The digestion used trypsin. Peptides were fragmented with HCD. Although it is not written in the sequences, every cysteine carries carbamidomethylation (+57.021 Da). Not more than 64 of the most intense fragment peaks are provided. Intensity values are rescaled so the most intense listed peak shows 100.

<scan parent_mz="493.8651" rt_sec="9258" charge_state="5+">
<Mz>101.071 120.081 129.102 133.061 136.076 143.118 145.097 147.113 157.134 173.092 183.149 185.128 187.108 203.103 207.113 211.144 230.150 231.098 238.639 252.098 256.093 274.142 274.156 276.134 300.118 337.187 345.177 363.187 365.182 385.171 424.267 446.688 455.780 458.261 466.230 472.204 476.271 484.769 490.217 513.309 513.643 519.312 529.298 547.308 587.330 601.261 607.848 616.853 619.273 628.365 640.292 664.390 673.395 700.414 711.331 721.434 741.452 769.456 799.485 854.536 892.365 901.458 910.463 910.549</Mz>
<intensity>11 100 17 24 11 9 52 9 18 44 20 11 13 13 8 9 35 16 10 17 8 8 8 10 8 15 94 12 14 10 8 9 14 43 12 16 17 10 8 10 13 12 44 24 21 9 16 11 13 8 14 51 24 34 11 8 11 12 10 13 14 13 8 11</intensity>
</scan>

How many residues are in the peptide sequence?
Number of residues: 23.

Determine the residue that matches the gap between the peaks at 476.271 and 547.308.
With a residue mass of 71.037, alanine (A) matches the gap of 71.037.

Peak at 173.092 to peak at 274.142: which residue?
Here the gap is 101.050, a match for threonine (T) with its residue mass of 101.048.

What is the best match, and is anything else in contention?
1. TATESFASDPILYRPVAVALDTK - 99%

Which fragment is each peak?
120.081 imm. F
129.102 y1-H2O
136.076 imm. Y
145.097 a2
147.113 y1
157.134 internal-AL-CO
173.092 b2
183.149 internal-PI-CO
185.128 internal-AL
203.103 internal-TE-CO
211.144 internal-PI
230.150 y2-H2O
231.098 internal-TE
238.639 y4++
274.142 b3
274.156 y5++
300.118 internal-SDP
345.177 y3-H2O
363.187 y3
385.171 b4-H2O
424.267 internal-RPVA
458.261 y4-H2O
472.204 b5-H2O
476.271 y4
490.217 b5
519.312 y14+++
529.298 y5-H2O
547.308 y5
607.848 y11-H2O++
616.853 y11++
619.273 b6-H2O
628.365 y6-H2O
664.390 y12-H2O++
673.395 y12++
769.456 y14-H2O++
892.365 b9-H2O
901.458 b17-H2O++
910.463 b17++

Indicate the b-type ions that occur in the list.
b2, b3, b5 and b17.

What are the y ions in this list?
y1, y3, y4, y5, y11, y12 and y14.